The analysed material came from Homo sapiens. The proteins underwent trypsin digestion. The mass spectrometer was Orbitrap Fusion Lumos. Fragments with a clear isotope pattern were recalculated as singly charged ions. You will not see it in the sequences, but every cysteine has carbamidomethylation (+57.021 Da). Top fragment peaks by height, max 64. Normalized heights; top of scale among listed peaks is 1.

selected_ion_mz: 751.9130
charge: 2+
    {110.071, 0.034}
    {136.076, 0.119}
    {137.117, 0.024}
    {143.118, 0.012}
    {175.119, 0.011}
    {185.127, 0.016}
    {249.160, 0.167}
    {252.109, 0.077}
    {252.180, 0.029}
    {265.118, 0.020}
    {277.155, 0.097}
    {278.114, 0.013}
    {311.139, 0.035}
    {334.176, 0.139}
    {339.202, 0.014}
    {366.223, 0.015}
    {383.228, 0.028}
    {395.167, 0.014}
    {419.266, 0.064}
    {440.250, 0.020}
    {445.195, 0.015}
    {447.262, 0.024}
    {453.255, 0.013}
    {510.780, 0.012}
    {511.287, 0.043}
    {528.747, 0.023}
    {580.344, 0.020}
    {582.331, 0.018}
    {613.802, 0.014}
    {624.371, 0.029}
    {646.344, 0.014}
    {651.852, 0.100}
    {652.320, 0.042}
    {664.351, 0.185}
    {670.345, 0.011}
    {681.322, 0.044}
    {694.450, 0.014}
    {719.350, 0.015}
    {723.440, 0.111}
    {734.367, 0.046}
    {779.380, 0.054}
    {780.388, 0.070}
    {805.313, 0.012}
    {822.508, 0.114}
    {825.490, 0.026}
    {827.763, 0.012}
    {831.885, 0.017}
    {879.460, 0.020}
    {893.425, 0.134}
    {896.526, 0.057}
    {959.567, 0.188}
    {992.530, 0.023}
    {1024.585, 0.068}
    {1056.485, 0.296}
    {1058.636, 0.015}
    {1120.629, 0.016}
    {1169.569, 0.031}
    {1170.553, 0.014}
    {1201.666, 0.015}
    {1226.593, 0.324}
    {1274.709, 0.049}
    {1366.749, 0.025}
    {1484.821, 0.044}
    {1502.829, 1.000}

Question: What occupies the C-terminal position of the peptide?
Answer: Arginine (R).

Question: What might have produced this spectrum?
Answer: LDDTVHVVIATPGR[+10.0083] (confidence 0.99)

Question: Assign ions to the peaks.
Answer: 185.127 -> y1, 339.202 -> y3, 440.250 -> y4, 511.287 -> y5, 624.371 -> y6, 723.440 -> y7, 822.508 -> y8, 959.567 -> y9, 1058.636 -> y10, 580.344 -> y11 2+, 1274.709 -> y12, 445.195 -> b4, 681.322 -> b6, 780.388 -> b7, 879.460 -> b8, 1502.829 -> precursor, 110.071 -> imm H

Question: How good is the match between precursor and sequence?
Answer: Calculated m/z: 751.9137; error: -0.9 ppm.

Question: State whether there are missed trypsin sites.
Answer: There are none.